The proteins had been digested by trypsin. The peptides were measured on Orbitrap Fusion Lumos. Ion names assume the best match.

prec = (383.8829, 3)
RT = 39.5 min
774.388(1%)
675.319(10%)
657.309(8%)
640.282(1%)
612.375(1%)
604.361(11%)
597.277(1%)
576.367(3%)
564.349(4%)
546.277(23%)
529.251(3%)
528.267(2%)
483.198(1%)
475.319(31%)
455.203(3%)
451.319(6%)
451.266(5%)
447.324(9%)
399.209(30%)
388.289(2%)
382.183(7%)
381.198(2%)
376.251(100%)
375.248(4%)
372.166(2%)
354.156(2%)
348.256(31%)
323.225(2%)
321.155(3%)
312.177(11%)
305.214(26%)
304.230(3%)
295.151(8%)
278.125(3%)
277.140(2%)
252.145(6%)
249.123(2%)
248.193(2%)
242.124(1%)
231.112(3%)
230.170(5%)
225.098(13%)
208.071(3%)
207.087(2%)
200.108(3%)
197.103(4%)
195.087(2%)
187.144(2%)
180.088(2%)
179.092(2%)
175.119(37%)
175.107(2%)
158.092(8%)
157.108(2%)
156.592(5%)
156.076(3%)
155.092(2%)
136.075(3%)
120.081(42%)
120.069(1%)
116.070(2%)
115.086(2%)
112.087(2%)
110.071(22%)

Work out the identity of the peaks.
y1 at 175.119; y2 at 312.177; y2++ at 156.592; y3 at 399.209; y3++ at 200.108; y4 at 546.277; y5 at 675.319; y6 at 774.388; b1 at 376.251; b2 at 475.319; b3 at 604.361; y1-H2O at 157.108; y1-NH3 at 158.092; y2-NH3 at 295.151; y3-H2O at 381.198; y3-NH3 at 382.183; y4-H2O at 528.267; y4-NH3 at 529.251; y5-H2O at 657.309; a1 at 348.256; a2 at 447.324; a3 at 576.367; internal SH-CO at 197.103; internal SH-H2O at 207.087; internal SH at 225.098; internal FSH-H2O at 354.156; internal FSH at 372.166; immonium H at 110.071; immonium R-NH3 at 112.087; immonium F at 120.081; cleaved tag at 305.214

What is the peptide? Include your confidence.
(tmtpro)-AVEFSHR
ID confidence: 0.99

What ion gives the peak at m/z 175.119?
The peak at m/z 175.119 is assigned to y1, which represents the last residue (R), charge 1+.

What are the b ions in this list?
b1, b2 and b3.

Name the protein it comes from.
RNA 2'-O-methyltransferase FBLL1 (Fbll1, Q80WS3), residues 183 to 189 (not unique: other genes encoding it, 1).